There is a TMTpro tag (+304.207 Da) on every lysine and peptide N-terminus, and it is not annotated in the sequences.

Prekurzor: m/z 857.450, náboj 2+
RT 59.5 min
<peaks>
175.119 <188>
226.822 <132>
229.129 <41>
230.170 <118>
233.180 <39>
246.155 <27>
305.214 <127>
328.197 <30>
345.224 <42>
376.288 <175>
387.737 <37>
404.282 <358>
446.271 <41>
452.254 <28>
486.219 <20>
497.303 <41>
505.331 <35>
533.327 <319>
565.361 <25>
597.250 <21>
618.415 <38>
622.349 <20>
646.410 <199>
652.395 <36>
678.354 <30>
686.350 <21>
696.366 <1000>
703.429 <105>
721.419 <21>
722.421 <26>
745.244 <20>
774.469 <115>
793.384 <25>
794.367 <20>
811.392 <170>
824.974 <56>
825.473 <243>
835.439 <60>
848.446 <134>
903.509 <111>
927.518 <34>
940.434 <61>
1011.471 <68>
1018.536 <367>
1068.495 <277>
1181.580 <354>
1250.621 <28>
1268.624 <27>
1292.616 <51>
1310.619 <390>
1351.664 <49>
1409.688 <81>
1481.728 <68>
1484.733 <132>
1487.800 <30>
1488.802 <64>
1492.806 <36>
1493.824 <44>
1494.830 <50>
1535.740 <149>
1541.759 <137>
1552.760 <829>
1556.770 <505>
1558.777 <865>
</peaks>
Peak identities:
m/z 175.119: y1 +R
m/z 246.155: y2 +A
m/z 345.224: y3 +V
m/z 446.271: y4 +T
m/z 696.366: y6 +YS
m/z 811.392: y7 +D
m/z 940.434: y8 +E
m/z 1011.471: y9 +A
m/z 1068.495: y10 +G
m/z 1310.619: y12 +EL
m/z 404.282: b1 +V
m/z 533.327: b2 +E
m/z 646.410: b3 +L
m/z 703.429: b4 +G
m/z 774.469: b5 +A
m/z 903.509: b6 +E
m/z 1018.536: b7 +D
m/z 1268.624: b9 +YS
m/z 229.129: y2-NH3
m/z 328.197: y3-NH3
m/z 678.354: y6-H2O
m/z 793.384: y7-H2O
m/z 794.367: y7-NH3
m/z 1292.616: y12-H2O
m/z 1250.621: b9-H2O
m/z 1351.664: b10-H2O
m/z 376.288: a1
m/z 505.331: a2
m/z 618.415: a3
m/z 848.446: prec-H2O²⁺
m/z 305.214: cleaved tag
Proposed sequence: VELGAEDYSTVAR
Assignment confidence: firm
PTMs: only the fixed ones; Calculated monoisotopic mass: 1712.8906 Da; Intensity explained: 52%; Cleavages seen: 11 of 12; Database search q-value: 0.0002
Likely co-fragmented peptide: M[Oxidation]YAVFQSGGK (2+), giving y3 565.361, y4 652.395, b3 686.350, y6 927.518

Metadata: Enzyme: trypsin. Source instrument: Orbitrap Fusion Lumos.